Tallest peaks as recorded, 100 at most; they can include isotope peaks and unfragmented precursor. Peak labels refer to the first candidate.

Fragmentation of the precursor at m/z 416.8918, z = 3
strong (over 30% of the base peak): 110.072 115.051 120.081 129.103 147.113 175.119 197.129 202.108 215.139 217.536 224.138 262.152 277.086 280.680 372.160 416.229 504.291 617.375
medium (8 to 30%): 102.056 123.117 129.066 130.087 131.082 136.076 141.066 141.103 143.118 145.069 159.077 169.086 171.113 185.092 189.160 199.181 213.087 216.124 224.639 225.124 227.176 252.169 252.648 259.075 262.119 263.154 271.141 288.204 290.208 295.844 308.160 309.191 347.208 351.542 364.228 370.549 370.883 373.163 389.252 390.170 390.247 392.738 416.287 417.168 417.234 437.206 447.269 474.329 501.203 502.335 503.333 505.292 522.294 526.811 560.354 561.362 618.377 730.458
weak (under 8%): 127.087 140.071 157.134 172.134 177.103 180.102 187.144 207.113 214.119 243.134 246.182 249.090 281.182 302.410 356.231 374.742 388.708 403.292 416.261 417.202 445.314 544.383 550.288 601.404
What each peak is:
102.056 → a_1+
175.119 → y_1+
215.139 → a_2+
225.124 → b_2-H2O+
243.134 → b_2+
252.648 → y_3++
262.152 → y_2+
263.154 → y_2+ isotope
309.191 → y_4++
372.160 → b_3-H2O+
373.163 → b_3-H2O+ isotope
390.170 → b_3+
501.203 → b_4-H2O+
504.291 → y_3+
505.292 → y_3+ isotope
617.375 → y_4+
618.377 → y_4+ isotope
730.458 → y_5+
Possible sequences:
#1 ELM[Oxidation]ELLK[GG]SR (confidence 0.99)
Formula: C52H93N15O18S
Monoisotopic mass: 1247.6544 Da
Precursor mass error: -0.6 ppm
Intensity explained: 29%
Cleavages seen: 7 of 8
Protein's organism: Homo sapiens
Order not fixed by the main ion series: E1-L2

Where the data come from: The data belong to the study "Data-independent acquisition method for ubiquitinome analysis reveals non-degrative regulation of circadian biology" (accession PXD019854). The biological source of the sample is Homo sapiens. Experimental condition: strain: U2OS; material: cells; treatment: MG132 (proteasome inhibitor); dose: 10 µM; time: 4 h; medium: DMEM with 10% fetal bovine serum; extract: diGly (K-ε-GG) antibody enrichment; fraction: pool P2. Protease for the digest: trypsin. Spectra from Q Exactive, fragmentation method HCD.